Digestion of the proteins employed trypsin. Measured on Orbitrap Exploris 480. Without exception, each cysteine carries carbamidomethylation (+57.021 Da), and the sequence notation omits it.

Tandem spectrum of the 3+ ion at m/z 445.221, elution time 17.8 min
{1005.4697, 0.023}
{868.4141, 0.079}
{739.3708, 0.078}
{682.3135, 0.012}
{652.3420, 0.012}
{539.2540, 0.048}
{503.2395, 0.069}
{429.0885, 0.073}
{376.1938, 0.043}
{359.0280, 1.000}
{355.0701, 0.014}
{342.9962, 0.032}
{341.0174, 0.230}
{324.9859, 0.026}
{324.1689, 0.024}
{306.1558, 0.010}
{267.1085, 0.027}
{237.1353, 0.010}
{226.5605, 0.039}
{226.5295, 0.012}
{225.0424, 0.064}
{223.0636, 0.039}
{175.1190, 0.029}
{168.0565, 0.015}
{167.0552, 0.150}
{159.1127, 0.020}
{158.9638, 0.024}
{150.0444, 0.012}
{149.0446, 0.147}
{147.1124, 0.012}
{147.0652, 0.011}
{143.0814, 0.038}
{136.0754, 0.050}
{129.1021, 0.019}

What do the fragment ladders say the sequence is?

Given a precursor m/z of 445.221 and a charge of 3+, the neutral mass equals 1332.641 Da.

y ladder, starting at 19.018 for water plus a proton, read from the C-terminus:
y1 175.1190: +156.1012 = R
y3 376.1938: +201.0748 = a mass that would fit N + S
y4 539.2540: +163.0602 = Y
y5 652.3420: +113.0880 = L/I
y6 739.3708: +87.0288 = S
y7 868.4141: +129.0433 = E
y8 1005.4697: +137.0556 = H
MH+ minus the last y ion: 328.18 = a stretch that the mass alone does not identify

b ions: N-terminus first, starting mass one proton (1.007):
b2 143.0814: +142.0741 = a mass that would fit A + A
b 682.3135: +539.2321 = a stretch that the mass alone does not identify

b 143.0814 plus y 1005.4697 differs from the neutral mass plus two protons by 186.10 = a mass that would fit S + V

These steps get as far as [142.0741 Da][186.10 Da]HESLY[201.0748 Da]R, leaving the gaps open. Any L could be I.

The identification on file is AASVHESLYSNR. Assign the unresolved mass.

Gap 142.0741 -> AA (142.074)
Gap 186.10 -> SV (186.100)
Gap 201.0748 -> SN (201.075)
Peptide mass: 1332.642 Da (calculated).

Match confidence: 0.99
Fragment ions: 175.1190 [y1+] | 376.1938 [y3+] | 539.2540 [y4+] | 652.3420 [y5+] | 739.3708 [y6+] | 868.4141 [y7+] | 1005.4697 [y8+] | 503.2395 [y8++] | 143.0814 [b2+] | 682.3135 [b7+] | 136.0754 [imm(Y)]